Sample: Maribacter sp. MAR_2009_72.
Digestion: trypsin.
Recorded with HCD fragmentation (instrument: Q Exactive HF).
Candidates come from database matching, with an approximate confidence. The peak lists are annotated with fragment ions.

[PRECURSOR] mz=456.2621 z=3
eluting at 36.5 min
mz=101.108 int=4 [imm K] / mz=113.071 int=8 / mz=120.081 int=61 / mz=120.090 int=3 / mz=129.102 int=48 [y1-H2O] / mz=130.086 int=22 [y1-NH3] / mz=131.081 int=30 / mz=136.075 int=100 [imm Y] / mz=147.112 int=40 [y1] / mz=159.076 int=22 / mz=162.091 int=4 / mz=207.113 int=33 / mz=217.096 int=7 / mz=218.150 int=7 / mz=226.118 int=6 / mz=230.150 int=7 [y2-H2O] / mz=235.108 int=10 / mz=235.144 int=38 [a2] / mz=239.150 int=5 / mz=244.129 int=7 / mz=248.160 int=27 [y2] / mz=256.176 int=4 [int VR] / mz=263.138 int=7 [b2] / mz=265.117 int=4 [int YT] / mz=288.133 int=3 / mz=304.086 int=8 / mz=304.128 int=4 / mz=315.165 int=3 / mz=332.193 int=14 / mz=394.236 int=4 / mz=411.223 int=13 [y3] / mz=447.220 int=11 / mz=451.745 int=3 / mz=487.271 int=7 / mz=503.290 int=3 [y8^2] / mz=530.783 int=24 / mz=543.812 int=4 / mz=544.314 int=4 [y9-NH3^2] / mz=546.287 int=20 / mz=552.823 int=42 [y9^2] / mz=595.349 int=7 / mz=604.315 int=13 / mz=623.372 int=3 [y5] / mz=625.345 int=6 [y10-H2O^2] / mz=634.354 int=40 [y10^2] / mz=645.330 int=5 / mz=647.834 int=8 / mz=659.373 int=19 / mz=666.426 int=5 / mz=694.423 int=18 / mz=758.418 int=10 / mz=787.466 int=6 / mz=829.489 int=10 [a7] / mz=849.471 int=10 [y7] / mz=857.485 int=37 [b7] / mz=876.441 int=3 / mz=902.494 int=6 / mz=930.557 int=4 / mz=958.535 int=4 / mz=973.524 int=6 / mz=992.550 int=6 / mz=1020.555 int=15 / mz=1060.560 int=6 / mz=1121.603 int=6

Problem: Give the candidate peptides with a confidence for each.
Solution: VYVRPELVYTK 99%
Likely co-fragmented peptide: ASFSADKLVDNAK, charge 3, m/z 455.91; its peaks: b2 159.076, y2 218.150, y3 332.193, y4 447.220, y5 546.287, y6 659.373, y7 787.466, y8 902.494, y9 973.524, y10 1060.560